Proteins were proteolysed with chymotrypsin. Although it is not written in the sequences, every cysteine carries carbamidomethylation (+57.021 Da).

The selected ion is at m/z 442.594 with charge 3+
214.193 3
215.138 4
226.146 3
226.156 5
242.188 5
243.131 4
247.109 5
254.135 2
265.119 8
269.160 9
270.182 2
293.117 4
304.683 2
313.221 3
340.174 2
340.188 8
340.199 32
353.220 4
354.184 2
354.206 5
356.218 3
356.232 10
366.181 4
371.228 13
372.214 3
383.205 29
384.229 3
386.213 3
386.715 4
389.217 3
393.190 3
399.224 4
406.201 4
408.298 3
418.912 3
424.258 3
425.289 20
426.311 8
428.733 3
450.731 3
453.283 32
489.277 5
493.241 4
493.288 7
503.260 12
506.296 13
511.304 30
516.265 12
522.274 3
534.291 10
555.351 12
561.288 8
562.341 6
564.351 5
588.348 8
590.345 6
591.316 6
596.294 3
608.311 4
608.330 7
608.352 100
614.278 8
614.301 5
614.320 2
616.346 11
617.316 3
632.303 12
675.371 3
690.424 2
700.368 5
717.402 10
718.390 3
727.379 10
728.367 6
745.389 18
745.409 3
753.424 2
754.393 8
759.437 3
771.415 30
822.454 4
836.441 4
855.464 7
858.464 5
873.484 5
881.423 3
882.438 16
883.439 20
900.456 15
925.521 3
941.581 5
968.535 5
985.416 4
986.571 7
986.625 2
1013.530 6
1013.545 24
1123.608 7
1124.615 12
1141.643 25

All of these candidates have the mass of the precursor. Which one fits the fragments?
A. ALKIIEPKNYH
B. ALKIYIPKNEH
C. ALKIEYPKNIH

Answer C: ALKIEYPKNIH. Matched fragment ions of the b and y series: 7 for A, 6 for B and 14 for C.

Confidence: 99%
Peak identities:
214.19: LK-CO internal
226.16: PK internal
242.19: LK internal
269.16: y2
304.68: y5 2+
313.22: b3
340.20: PKN internal
353.22: KIE-H2O internal
356.23: KNI internal
366.18: y3-NH3
371.23: KIE internal
383.21: y3
386.21: y6 2+
389.22: YPK internal
399.22: b7-H2O 2+
406.20: IEY internal
408.30: b4-H2O
418.91: y10 3+
426.31: b4
450.73: y7 2+
453.28: PKNI internal
493.29: y4-H2O
503.26: YPKN internal
511.30: y4
534.29: KIEY internal
555.35: b5
591.32: y5-NH3
608.35: y5
754.39: y6-NH3
771.42: y6
882.44: y7-H2O
883.44: y7-NH3
900.46: y7
1013.55: y8
1123.61: y9-H2O
1124.62: y9-NH3
1141.64: y9